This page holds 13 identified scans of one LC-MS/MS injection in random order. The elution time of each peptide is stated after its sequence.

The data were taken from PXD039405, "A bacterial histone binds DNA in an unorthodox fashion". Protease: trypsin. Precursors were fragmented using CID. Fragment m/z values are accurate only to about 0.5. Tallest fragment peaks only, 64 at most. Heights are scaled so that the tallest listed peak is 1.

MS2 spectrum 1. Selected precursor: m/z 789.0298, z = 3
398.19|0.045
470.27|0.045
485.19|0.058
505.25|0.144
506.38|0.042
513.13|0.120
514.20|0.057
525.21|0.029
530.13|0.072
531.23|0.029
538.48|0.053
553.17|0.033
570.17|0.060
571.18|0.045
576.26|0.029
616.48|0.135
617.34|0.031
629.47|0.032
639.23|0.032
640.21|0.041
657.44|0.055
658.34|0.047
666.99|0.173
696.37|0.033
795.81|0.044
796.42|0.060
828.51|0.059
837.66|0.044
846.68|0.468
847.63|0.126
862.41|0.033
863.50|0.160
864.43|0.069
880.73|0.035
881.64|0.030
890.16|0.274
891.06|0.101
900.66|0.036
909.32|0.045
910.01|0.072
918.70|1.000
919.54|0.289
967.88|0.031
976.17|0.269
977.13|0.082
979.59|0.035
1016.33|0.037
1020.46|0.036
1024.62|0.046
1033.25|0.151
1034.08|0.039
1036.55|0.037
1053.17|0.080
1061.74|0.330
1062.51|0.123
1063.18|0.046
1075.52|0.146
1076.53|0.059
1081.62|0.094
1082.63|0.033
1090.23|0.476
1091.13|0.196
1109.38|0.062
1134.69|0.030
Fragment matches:
y17(2+): 918.70
y21(2+): 1090.23
y15(2+): 846.68
y20(2+): 1061.74
y16(2+): 890.16
y18(2+): 976.17
y12(2+): 666.99
y8: 863.50
y19(2+) or b10: 1033.25
y10: 1075.52
y4: 505.25
y11(2+): 616.48
b5-NH3: 513.13
b5: 530.13
y8 iso1: 864.43
b6-NH3: 570.17
y10 iso1: 1076.53
y4 iso1: 506.38
b10-NH3: 1016.33
b20(2+): 1036.55
b19(2+): 979.59
b5 iso1: 531.23
y5: 576.26
Call: WGGNDGSTEETRPDSVTAPNFK, probability 99%
RT (min): 82.8

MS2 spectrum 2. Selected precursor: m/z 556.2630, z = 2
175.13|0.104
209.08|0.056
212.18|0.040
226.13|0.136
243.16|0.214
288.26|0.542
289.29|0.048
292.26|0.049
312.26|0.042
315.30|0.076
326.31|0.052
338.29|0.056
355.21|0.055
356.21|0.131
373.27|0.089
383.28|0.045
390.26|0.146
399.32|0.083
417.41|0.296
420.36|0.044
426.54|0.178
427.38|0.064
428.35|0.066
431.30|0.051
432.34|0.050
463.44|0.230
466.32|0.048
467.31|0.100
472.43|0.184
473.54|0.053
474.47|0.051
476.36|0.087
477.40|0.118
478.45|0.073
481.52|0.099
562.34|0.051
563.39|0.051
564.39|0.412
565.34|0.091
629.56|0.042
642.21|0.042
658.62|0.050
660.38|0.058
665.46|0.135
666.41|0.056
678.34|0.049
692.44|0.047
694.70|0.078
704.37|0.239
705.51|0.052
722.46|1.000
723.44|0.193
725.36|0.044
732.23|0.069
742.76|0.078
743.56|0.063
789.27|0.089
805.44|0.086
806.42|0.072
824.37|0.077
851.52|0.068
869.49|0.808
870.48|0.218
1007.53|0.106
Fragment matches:
y6: 722.46
y7: 869.49
y2: 288.26
y4: 564.39
y3: 417.41
y6-H2O: 704.37
y7 iso1: 870.48
b2: 243.16
y6 iso1: 723.44
b3: 390.26
b2-NH3: 226.13
y5: 665.46
y1: 175.13
y4 iso1: 565.34
b3-NH3: 373.27
y3-H2O: 399.32
b7: 824.37
y7-H2O: 851.52
y5 iso1: 666.41
b6-NH3: 678.34
Call: NQM(+15.99)GTFEIR, probability 99%
RT (min): 59.7

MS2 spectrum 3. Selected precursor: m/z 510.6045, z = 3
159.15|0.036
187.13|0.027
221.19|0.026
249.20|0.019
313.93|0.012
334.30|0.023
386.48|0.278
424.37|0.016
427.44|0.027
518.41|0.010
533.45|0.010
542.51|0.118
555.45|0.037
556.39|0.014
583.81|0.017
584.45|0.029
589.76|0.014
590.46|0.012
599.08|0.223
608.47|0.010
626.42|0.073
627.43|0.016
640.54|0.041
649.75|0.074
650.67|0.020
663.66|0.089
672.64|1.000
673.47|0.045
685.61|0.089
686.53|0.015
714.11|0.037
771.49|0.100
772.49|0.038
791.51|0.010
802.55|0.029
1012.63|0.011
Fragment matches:
y13(2+): 672.64
y12(2+): 599.08
y11(2+): 542.51
y13-H2O(2+): 663.66
y6: 626.42
y5: 555.45
a2: 159.15
b2: 187.13
b3: 334.30
y6 iso1: 627.43
y5 iso1: 556.39
y10: 1012.63
b8: 791.51
Call: SVM(+15.99)LAADSIALGHTK, probability 99%
RT (min): 79.5

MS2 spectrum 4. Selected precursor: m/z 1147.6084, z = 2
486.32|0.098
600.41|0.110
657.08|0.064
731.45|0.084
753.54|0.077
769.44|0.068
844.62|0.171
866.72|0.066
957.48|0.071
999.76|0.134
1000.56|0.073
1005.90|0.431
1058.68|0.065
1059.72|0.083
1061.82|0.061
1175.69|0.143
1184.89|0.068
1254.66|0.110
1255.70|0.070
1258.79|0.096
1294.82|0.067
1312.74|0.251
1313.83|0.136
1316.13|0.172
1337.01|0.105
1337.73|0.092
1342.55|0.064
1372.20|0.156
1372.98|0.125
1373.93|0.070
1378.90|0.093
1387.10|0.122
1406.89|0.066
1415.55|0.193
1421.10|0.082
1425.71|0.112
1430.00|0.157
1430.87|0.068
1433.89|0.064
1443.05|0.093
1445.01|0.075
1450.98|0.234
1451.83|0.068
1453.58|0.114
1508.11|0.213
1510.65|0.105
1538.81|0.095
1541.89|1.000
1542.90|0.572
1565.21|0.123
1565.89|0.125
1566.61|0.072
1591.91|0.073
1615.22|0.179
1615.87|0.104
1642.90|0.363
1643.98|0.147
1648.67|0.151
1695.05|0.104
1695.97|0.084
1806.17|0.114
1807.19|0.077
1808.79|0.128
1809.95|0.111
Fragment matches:
y14: 1541.89
y14 iso1: 1542.90
y15: 1642.90
b13: 1450.98
y7: 844.62
y15 iso1: 1643.98
b16: 1808.79
y16: 1806.17
b16 iso1: 1809.95
y5: 600.41
b15: 1695.05
y4: 486.32
y11: 1258.79
b12: 1337.73
b15 iso1: 1695.97
y6: 731.45
y16 iso1: 1807.19
b6: 753.54
y13: 1445.01
y8: 957.48
b13 iso1: 1451.83
y9: 1058.68
b13-NH3: 1433.89
Call: FVELYTPADLSTLLMNPELK, probability 99%
RT (min): 139.0

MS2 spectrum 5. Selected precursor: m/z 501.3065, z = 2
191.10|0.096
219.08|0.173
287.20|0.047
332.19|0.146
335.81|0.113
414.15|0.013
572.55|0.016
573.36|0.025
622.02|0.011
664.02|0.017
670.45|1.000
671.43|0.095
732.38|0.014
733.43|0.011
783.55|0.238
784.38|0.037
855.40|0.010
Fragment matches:
y6: 670.45
y7: 783.55
b2: 219.08
b3: 332.19
y6(2+): 335.81
a2: 191.10
y6 iso1: 671.43
y5(2+): 287.20
y7 iso1: 784.38
y5: 573.36
b8: 855.40
Call: AFLPAEIIK, probability 99%
RT (min): 112.6

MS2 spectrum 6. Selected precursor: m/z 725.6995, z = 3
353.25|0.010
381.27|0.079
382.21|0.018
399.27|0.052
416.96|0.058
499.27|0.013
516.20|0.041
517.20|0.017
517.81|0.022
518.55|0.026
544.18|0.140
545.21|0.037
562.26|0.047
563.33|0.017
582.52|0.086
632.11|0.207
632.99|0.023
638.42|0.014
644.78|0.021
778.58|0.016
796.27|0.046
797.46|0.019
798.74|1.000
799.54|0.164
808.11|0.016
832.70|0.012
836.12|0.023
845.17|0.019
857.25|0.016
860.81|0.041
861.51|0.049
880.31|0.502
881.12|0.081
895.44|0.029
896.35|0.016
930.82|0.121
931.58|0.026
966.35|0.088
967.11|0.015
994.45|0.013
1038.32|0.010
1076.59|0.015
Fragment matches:
y13(2+): 798.74
y14(2+) or b15(2+): 880.31
y10(2+): 632.11
y15(2+): 930.82
y16(2+): 966.35
y9(2+): 582.52
b7-H2O: 796.27
b8-H2O: 895.44
y8(2+): 517.81
b7-H2O iso1: 797.46
b8-H2O iso1: 896.35
Call: EDATYYAVVESDRLFQIR, probability 99%
RT (min): 123.2

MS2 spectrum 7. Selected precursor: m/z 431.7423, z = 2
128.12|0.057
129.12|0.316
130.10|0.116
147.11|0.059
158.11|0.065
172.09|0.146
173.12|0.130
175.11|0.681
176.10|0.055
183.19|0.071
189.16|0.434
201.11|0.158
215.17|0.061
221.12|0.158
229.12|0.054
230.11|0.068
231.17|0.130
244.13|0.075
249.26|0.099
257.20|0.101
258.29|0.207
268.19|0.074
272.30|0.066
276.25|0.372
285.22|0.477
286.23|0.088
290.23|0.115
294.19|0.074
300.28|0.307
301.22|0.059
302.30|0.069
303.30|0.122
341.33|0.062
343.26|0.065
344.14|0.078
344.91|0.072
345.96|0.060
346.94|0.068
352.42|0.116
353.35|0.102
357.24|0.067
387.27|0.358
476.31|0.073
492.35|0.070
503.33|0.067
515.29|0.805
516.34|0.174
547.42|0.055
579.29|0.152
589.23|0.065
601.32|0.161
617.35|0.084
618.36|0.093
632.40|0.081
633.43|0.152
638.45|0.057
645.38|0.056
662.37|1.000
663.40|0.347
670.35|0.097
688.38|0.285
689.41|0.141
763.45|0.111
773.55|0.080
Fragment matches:
y5: 662.37
y4: 515.29
y1: 175.11
y3: 387.27
y5 iso1: 663.40
b6: 688.38
y4(2+): 258.29
y4 iso1: 516.34
b2: 201.11
b6 iso1: 689.41
y2: 290.23
y6: 763.45
b6-H2O: 670.35
b4: 476.31
b2-H2O: 183.19
y1-NH3: 158.11
y5-NH3: 645.38
Call: VTFKPDR, probability 99%
RT (min): 33.9

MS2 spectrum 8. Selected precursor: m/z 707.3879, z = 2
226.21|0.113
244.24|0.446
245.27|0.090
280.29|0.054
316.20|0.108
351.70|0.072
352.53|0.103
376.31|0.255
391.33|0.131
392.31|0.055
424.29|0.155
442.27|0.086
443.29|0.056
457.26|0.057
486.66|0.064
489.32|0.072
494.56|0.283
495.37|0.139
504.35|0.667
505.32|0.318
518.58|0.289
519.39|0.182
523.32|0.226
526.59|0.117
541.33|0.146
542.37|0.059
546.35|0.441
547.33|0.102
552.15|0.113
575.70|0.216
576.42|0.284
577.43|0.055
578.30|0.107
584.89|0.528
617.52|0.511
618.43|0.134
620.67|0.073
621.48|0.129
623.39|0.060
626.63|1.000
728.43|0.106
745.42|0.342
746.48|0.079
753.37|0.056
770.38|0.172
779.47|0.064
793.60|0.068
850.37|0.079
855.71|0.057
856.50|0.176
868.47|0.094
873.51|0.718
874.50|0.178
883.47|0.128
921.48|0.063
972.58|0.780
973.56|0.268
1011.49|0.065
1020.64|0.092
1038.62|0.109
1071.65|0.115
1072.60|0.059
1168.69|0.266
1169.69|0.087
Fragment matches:
y9: 972.58
y8: 873.51
y11(2+): 584.89
y6: 617.52
y5: 546.35
y7: 745.42
y9 iso1: 973.56
y11: 1168.69
y3: 376.31
b6-H2O: 523.32
y8 iso1: 874.50
y8-NH3: 856.50
b5-H2O: 424.29
b6: 541.33
y6 iso1: 618.43
y10: 1071.65
b11: 1038.62
y7-NH3: 728.43
y5 iso1: 547.33
b9: 868.47
b11-H2O: 1020.64
y11 iso1: 1169.69
b5: 442.27
b9-H2O: 850.37
y7 iso1: 746.48
y4: 489.32
b8-H2O: 779.47
y10 iso1: 1072.60
b6 iso1: 542.37
Call: SGTPVVQQAGLTQK, probability 99%
RT (min): 59.1

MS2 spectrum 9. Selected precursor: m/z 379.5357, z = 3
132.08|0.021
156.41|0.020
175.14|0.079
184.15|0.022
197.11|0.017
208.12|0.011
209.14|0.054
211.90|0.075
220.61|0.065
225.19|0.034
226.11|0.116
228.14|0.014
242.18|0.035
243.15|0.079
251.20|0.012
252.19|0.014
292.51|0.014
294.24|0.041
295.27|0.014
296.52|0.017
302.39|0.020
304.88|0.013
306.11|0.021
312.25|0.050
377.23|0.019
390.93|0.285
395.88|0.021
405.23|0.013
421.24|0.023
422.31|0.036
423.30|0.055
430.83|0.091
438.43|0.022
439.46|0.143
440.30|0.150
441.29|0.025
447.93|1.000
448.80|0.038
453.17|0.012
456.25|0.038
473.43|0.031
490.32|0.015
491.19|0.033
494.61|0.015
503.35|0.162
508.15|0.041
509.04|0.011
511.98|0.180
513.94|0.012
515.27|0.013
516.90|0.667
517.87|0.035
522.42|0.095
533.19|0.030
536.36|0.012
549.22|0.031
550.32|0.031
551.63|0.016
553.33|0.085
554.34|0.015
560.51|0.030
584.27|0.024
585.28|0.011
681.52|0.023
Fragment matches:
y7(2+): 447.93
y6(2+): 390.93
y8(2+): 511.98
y3: 440.30
y7-NH3(2+): 439.46
b2-NH3: 226.11
y4: 553.33
b2: 243.15
y1: 175.14
y2: 312.25
y2-H2O: 294.24
b4: 456.25
b2-H2O: 225.19
y3 iso1: 441.29
b5: 584.27
y5: 681.52
y4 iso1: 554.34
b5 iso1: 585.28
Call: NQNVQLQHR, probability 99%
RT (min): 27.0

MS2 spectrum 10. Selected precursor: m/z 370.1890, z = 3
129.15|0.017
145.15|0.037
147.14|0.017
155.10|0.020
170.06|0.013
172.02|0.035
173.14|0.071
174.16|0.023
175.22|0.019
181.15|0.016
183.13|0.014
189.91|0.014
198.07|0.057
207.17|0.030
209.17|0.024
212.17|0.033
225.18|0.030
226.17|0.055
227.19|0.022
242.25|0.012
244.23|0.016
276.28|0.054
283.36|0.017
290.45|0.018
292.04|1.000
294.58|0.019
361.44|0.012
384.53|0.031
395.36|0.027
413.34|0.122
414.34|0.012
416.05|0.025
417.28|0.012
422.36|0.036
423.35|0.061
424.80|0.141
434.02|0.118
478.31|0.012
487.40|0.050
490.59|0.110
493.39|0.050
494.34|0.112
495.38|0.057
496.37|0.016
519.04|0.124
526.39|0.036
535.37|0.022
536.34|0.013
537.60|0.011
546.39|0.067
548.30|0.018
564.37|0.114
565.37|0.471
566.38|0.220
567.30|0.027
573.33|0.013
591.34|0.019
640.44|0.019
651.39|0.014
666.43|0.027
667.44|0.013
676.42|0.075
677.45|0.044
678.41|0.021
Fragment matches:
b5(2+): 292.04
b5-H2O: 565.37
b5-H2O iso1: 566.38
y7-H2O(2+): 424.80
y3: 413.34
y7(2+): 434.02
y8(2+): 490.59
y2: 276.28
y4: 526.39
b2-H2O: 225.18
y3-H2O: 395.36
y3 iso1: 414.34
Call: QNEPNIHTR, probability 99%
RT (min): 29.2

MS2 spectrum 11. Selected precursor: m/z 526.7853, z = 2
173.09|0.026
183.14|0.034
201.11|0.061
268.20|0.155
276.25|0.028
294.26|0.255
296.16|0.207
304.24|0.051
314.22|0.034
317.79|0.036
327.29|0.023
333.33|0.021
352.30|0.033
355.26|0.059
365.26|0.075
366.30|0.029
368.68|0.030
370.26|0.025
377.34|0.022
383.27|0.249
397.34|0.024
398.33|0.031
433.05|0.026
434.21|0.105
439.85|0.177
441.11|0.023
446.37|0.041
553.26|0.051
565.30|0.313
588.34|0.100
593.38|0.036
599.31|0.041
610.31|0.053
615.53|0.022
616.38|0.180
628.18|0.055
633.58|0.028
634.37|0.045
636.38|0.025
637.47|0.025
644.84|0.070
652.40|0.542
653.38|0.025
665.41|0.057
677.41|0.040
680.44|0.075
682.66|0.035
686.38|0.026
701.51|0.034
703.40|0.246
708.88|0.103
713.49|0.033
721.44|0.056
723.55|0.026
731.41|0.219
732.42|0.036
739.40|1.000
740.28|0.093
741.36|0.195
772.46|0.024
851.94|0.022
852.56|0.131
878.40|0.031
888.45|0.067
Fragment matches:
y7: 739.40
y6: 652.40
y5: 565.30
y2: 294.26
b4-H2O: 383.27
a8: 731.41
b3-H2O: 296.16
b8-H2O: 741.36
y8: 852.56
y7 iso1: 740.28
b9-H2O: 888.45
b2: 201.11
y7-H2O: 721.44
y6-H2O: 634.37
y4-H2O: 446.37
b2-H2O: 183.14
b3: 314.22
y2-H2O: 276.25
a2: 173.09
y6 iso1: 653.38
Call: EAISSTGIFK, probability 99%
RT (min): 82.1

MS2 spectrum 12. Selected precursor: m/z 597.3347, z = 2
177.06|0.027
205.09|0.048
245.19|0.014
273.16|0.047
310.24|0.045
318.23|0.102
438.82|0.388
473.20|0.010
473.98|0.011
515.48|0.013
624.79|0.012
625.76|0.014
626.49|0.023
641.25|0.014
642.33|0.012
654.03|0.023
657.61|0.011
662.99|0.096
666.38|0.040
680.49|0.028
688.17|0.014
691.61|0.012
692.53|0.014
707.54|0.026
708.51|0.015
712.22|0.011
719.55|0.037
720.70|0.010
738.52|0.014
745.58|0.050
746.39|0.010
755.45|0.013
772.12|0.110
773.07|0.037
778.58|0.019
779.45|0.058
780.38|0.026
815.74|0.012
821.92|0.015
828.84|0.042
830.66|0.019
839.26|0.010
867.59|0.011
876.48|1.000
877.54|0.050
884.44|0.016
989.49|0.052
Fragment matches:
y7: 876.48
y7(2+): 438.82
b3: 318.23
y6: 779.45
y8: 989.49
y7 iso1: 877.54
b2: 205.09
y2: 310.24
y5: 666.38
a2: 177.06
y6 iso1: 780.38
b7: 755.45
Call: GFLPLNLEYK, probability 99%
RT (min): 120.2

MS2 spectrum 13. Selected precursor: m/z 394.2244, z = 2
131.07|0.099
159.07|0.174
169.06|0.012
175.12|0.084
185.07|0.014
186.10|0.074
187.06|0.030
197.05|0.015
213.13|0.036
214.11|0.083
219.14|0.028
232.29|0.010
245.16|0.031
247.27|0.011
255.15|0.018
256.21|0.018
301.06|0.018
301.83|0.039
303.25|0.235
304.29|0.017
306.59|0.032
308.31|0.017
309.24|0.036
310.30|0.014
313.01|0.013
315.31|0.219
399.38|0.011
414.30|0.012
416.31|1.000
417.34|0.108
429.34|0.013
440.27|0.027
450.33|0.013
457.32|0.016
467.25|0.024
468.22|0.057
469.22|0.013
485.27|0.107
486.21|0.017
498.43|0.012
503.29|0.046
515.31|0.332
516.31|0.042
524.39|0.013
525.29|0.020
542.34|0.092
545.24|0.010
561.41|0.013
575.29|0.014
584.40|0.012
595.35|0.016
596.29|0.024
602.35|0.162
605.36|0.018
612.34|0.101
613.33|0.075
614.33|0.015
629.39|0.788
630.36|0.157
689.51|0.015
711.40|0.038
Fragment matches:
y3: 416.31
y5: 629.39
y4: 515.31
y2: 303.25
y5(2+): 315.31
b2: 159.07
y5 iso1: 630.36
y3 iso1: 417.34
b5: 485.27
y5-NH3: 612.34
a2: 131.07
y1: 175.12
b6: 613.33
b5-NH3: 468.22
y4 iso1: 516.31
a3: 245.16
b5-H2O: 467.25
b6-NH3: 596.29
b5 iso1: 486.21
b6 iso1: 614.33
b5-NH3 iso1: 469.22
Call: SANVLQR, probability 99%
RT (min): 35.9